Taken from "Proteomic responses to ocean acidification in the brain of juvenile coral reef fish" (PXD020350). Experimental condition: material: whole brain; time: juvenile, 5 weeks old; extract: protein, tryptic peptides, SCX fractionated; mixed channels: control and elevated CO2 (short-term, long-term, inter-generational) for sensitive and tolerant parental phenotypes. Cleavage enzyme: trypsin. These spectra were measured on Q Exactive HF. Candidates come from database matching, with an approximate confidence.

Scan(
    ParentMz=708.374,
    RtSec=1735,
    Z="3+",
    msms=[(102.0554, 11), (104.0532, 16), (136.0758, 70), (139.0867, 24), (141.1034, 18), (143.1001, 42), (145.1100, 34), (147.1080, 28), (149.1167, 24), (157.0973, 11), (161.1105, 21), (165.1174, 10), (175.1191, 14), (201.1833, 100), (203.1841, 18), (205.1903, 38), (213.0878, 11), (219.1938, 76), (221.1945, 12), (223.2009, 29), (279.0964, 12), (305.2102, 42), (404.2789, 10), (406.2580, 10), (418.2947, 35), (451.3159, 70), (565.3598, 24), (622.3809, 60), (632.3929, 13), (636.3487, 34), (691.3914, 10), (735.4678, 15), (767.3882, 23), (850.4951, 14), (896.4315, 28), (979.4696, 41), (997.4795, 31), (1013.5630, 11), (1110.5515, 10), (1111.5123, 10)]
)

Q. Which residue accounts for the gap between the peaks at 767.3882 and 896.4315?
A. A gap of 129.0433 fits glutamate (E), residue mass 129.0426.

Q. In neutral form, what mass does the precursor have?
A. Take the m/z, subtract 1.00728, multiply what remains by 3, and you get 2122.100 Da.

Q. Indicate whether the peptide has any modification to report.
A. Yes, namely an iTRAQ 8-plex tag on the N-terminus and an iTRAQ 8-plex tag on K13.

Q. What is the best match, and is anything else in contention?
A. [iTRAQ8plex]-TTEMETIYDLGNK[iTRAQ8plex] [secure, 99%]

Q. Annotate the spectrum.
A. 451.3159 -> y1, 565.3598 -> y2, 622.3809 -> y3, 735.4678 -> y4, 850.4951 -> y5, 1013.5630 -> y6, 406.2580 -> b1, 636.3487 -> b3, 767.3882 -> b4, 896.4315 -> b5, 997.4795 -> b6, 1110.5515 -> b7, 979.4696 -> b6-H2O, 279.0964 -> int(YD), 102.0554 -> imm. E, 104.0532 -> imm. M, 136.0758 -> imm. Y, 305.2102 -> intact tag

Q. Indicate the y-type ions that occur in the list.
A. y1, y2, y3, y4, y5 and y6.

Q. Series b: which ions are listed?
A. b1, b3, b4, b5, b6 and b7.